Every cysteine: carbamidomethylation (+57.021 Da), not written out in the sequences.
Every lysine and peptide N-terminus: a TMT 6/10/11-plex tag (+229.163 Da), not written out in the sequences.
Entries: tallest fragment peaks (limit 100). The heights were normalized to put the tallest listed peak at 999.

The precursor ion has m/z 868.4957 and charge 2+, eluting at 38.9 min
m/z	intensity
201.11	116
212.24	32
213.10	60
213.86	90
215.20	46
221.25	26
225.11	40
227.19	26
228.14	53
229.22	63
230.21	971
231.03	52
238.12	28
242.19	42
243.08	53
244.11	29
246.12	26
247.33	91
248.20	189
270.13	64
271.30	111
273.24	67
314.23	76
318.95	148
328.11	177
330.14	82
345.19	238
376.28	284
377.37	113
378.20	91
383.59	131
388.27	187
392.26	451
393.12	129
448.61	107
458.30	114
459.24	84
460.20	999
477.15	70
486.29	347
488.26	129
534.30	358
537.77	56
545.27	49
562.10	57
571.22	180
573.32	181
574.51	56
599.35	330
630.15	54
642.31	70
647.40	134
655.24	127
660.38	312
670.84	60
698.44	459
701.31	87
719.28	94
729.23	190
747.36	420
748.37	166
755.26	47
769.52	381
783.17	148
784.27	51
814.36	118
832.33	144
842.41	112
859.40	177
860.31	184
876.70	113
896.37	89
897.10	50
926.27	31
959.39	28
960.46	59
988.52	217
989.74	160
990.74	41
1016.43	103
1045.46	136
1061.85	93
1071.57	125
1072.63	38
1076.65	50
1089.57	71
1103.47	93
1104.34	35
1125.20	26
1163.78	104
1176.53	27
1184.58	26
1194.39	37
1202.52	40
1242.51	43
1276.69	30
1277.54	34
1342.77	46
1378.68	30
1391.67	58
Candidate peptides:
1. DDLSSIQTLGTK: high, 99%
Modifications: only the fixed ones
Elemental formula: C69[13C]8H132N16[15N]2O26
Calculated monoisotopic mass: 1734.9769 Da
Precursor error: -0.0 ppm
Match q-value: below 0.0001
Identified fragments:
mz,ion
376.28,y1
534.30,y3
647.40,y4
1076.65,y8
1163.78,y9
1276.69,y10
345.19,b1
460.20,b2
573.32,b3
660.38,b4
747.36,b5
988.52,b7
1089.57,b8
1202.52,b9
486.29,y7-H2O(2+)
642.31,b4-H2O
842.41,b6-H2O
1071.57,b8-H2O
1184.58,b9-H2O
1342.77,b11-H2O
545.27,a3
719.28,a5
574.51,b3 iso1

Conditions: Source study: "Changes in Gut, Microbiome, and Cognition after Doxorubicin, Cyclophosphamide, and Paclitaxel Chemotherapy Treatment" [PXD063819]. The biological source of the sample is Mus musculus. The peptides result from digestion with trypsin. MS instrument: Orbitrap Eclipse. Fragment tolerance: 0.5 m/z.